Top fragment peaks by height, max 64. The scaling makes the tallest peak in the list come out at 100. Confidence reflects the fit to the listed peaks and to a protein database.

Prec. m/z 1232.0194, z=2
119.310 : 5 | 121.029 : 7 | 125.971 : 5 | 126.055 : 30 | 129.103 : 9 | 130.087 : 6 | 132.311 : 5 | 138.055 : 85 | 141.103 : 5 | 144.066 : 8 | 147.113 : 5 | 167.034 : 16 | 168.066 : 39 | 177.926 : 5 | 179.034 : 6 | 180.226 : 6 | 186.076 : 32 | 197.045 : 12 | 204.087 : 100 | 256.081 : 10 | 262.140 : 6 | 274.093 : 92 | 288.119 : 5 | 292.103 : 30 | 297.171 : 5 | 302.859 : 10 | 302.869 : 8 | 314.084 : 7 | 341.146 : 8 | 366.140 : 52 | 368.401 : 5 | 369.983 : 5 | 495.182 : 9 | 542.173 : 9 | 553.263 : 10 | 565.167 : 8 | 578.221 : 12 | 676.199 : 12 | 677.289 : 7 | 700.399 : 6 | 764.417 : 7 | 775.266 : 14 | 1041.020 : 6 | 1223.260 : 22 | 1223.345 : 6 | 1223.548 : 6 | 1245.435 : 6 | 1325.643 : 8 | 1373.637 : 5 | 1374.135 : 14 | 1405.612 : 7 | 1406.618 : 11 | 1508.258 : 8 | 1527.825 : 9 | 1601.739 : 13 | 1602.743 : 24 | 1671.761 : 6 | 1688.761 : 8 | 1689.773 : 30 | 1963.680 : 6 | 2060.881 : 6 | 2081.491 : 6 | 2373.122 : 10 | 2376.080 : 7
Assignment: (pyro)-QGS(ph)PDQVSPVSEM(ox)TSTSLYQDK [probable]
Mods: cyclisation to pyroglutamate on the N-terminus, phosphorylation on S3 and oxidation on M13
Chemical formula: C99H156N25O44PS
Calculated monoisotopic mass: 2462.0196 Da
Precursor error: +1.9 ppm
Backbone bonds with an ion: 7 of 21
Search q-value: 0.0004
Protein's organism: Homo sapiens
Order taken from the database: Q1-Q6, P9-V10, S11-L18, Y19-Q20
Fragment matches:
ion	m/z
y1-H2O	129.103
y1-NH3	130.087
y1	147.113
y2	262.140
y4	553.263
b6-H3PO4	578.221
b6	676.199
b7-H3PO4	677.289
b7	775.266
y12	1405.612
y12 isotope	1406.618
y14	1601.739
y14 isotope	1602.743
y15	1688.761

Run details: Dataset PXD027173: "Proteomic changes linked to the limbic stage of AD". Sample: Homo sapiens. Experimental condition: material: brain tissue, entorhinal cortex; clinical group: Alzheimer's disease (Braak stage III-IV); extract: Fe(III)-IMAC phosphopeptide enrichment. Enzyme used for proteolysis: trypsin. Recorded with HCD fragmentation (instrument: Q Exactive HF).